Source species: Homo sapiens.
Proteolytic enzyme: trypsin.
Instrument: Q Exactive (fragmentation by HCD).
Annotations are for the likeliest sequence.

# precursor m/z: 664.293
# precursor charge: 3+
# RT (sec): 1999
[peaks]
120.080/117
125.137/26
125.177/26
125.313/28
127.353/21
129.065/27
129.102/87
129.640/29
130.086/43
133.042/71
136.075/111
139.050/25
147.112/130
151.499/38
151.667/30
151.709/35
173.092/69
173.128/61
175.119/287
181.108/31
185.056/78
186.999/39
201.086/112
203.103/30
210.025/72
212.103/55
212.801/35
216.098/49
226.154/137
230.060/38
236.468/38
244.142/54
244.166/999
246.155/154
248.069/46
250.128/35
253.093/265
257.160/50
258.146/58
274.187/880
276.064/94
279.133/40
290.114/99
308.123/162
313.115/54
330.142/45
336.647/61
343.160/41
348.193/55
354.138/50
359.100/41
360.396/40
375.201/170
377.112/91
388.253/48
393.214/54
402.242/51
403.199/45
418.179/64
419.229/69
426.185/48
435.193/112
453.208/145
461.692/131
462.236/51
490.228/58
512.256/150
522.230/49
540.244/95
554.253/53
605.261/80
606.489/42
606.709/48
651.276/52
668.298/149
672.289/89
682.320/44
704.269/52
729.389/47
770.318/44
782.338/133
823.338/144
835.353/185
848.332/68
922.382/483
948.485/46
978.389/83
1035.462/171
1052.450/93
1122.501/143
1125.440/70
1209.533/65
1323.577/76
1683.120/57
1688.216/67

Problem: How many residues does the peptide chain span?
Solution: It has 17 residues.

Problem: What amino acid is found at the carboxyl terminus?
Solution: Arginine (R)

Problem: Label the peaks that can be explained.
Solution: 175.119 y1 +R; 246.155 y2 +A; 375.201 y3 +E; 512.256 y4 +H; 672.289 y5 +C[Carbamidomethyl]; 336.647 y5(2+); 835.353 y6 +Y; 418.179 y6(2+); 922.382 y7 +S; 461.692 y7(2+); 1035.462 y8 +L; 1122.501 y9 +S; 1209.533 y10 +S; 605.261 y10(2+); 1323.577 y11 +N; 253.093 b2 +HD; 354.138 b3 +T; 453.208 b4 +V; 540.244 b5 +S; 668.298 b6 +Q; 782.338 b7 +N; 435.193 b8(2+) +S; 522.230 b5-H2O; 651.276 b6-NH3; 426.185 b8-H2O(2+); 1052.450 b10-NH3; 330.142 internal-SQN; 133.042 imm C(cam); 136.075 imm Y

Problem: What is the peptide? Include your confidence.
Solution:
* HDTVSQNSSLSYC[Carbamidomethyl]HEAR (almost certain)

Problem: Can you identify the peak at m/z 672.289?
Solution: Assignment for m/z 672.289: y5, i.e. the last 5 residues (CHEAR), charge 1+.

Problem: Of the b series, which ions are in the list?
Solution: b2, b3, b4, b5, b6, b7 and b8.

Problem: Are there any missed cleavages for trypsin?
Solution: None present.

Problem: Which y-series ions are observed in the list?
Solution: y1, y2, y3, y4, y5, y6, y7, y8, y9, y10 and y11.